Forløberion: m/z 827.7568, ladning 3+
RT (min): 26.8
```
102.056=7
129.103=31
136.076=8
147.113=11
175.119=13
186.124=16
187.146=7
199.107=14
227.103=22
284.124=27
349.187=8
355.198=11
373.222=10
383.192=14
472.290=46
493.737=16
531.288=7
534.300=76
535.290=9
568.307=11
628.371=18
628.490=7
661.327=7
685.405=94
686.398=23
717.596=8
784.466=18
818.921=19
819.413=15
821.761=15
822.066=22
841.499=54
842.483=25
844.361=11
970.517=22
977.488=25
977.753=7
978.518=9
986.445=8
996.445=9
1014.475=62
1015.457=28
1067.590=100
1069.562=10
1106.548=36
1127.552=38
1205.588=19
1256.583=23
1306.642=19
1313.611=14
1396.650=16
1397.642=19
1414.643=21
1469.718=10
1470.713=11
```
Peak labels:
m/z 175.119: y1 +R
m/z 472.290: y4 +PIS
m/z 628.371: y6 +GV
m/z 685.405: y7 +G
m/z 784.466: y8 +V
m/z 841.499: y9 +G
m/z 970.517: y10 +E
m/z 1067.590: y11 +P
m/z 534.300: y11++
m/z 844.361: b8
m/z 1014.475: b10 +GL
m/z 1127.552: b11 +I
m/z 1256.583: b12 +E
m/z 1313.611: b13 +G
m/z 1414.643: b14 +T
m/z 996.445: b10-H2O
m/z 1396.650: b14-H2O
m/z 1397.642: b14-NH3
m/z 821.761: precursor-H2O+++
m/z 822.066: precursor-NH3+++
m/z 199.107: TP internal
m/z 227.103: PE internal
m/z 284.124: PEG internal
m/z 383.192: PEGV internal
m/z 102.056: imm E
ID: TAGQSHFDGLIEGTPEGVGGVPISR 99%
Calculated mass: 2480.2296 Da
Share of listed intensity explained: 64%
Backbone bonds with an ion: 13 of 24
From protein: Cobalamin B12-binding domain protein (DEACI_0850, A0A8S0W202)
Location: 127-151
Measured neutral mass: 2480.249 Da

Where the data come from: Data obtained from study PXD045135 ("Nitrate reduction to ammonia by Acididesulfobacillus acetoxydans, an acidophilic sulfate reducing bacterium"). The sample originates from Acididesulfobacillus acetoxydans. Recorded for this sample: strain: DSM 29876; material: cells; medium: anoxic basal medium with glycerol and yeast extract; time: mid-exponential phase; treatment: nitrate as electron acceptor (20 mM nitrate). The protein sample was treated with trypsin for digestion. Fragment spectra were generated by HCD and measured on Orbitrap Exploris 480.